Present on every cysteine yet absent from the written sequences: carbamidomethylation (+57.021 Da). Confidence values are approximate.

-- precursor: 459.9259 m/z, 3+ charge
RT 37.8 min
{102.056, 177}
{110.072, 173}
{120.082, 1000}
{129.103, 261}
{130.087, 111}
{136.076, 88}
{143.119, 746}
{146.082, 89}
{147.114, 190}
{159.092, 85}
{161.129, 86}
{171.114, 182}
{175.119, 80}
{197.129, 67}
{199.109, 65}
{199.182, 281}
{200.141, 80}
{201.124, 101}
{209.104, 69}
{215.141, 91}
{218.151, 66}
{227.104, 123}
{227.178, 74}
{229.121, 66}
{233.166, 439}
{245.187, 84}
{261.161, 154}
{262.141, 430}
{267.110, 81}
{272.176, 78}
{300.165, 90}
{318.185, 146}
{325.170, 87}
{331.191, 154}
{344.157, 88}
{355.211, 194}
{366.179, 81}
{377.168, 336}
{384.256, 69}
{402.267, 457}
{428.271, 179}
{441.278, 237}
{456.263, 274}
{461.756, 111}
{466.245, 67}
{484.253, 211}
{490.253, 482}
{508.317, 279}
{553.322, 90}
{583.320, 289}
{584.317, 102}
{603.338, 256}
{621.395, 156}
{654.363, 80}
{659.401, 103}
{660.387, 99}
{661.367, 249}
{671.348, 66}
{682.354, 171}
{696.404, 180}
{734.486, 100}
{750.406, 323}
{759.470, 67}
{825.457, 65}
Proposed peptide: K(+27.99)WLPELVEHAK (moderate); (+27.99)-KWLPELVEHAK (very weak)
Precursor neutral mass: 1376.756 Da
Labelled peaks (first sequence):
y1 147.11
y2 218.15
y3 355.21
y4 484.25
y5 583.32
y6 696.40
y7 825.46
y8(2+) 461.76
b3 456.26
b5 682.35
y1-NH3 130.09
y2-H2O 200.14
y2-NH3 201.12
y4-H2O 466.25
b2-H2O 325.17
a1 129.10
a3 428.27
a5 654.36
int. VEH 366.18
Imm-E 102.06
Imm-H 110.07
Imm-W 159.09

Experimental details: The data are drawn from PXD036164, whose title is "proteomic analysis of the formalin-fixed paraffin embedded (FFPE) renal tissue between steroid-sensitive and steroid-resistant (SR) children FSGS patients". Origin (species): Homo sapiens. FFPE sections deparaffinized (xylene, ethanol series), lysed/reduced/alkylated at 99°C, trypsin digested, C18 desalted; EASY-nLC 1200 C18 75 min gradient on Q Exactive HF-X, DDA, HCD. Experimental condition: material: kidney biopsy, formalin-fixed paraffin-embedded; clinical group: focal segmental glomerulosclerosis (children). Cleavage enzyme: trypsin. Fragment ions were generated by HCD.